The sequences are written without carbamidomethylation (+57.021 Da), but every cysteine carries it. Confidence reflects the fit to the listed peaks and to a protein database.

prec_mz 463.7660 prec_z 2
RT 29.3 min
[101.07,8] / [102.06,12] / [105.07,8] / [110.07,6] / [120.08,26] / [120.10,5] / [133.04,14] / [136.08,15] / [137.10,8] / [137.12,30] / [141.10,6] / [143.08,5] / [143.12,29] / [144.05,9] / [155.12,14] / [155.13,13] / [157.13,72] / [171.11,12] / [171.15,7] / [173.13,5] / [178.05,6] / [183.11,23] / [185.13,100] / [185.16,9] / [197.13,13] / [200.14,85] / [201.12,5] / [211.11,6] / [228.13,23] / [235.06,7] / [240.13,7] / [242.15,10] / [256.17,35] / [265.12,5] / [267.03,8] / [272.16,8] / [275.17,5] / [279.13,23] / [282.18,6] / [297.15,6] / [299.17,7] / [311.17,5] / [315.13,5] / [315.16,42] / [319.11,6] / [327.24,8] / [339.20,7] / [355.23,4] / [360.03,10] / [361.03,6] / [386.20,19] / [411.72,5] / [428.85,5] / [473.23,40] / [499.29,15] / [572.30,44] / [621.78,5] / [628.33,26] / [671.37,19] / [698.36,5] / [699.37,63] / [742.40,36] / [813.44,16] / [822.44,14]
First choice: LAAVVSACK[Label:13C(6)15N(2)], 99%
Modifications: a heavy SILAC label on K9
Formula: C33[13C]6H71N9[15N]2O12S
Calculated monoisotopic mass: 925.5146 Da
Mass error: +3.0 ppm
Intensity explained: 46%
Cleavages seen: 8 of 8
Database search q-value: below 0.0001
Source protein: DNA-dependent protein kinase catalytic subunit (PRKDC, P78527)
Location: 1448-1456
Measured neutral mass: 925.517 Da
Order not shown by the fragments: none
Fragment assignments:
133.04,immonium C(cam)
137.12,y(1)-H2O+
155.13,y(1)+
157.13,a(2)+
185.13,b(2)+
242.15,int AAV
256.17,b(3)+
297.15,y(2)-H2O+
315.16,y(2)+
319.11,int SAC
327.24,a(4)+
355.23,b(4)+
386.20,y(3)+
473.23,y(4)+
572.30,y(5)+
671.37,y(6)+
742.40,y(7)+
813.44,y(8)+

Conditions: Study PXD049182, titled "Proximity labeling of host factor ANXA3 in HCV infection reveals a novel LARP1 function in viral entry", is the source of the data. Experimental condition: organism: Homo sapiens; hepatitis C virus; strain: Huh7.5; material: cell lysate streptavidin pull-down; extract: biotinylated proteins, streptavidin enrichment, in-gel trypsin digest. The enzyme used for digestion was trypsin. Fragmentation by HCD; spectra measured on Q Exactive.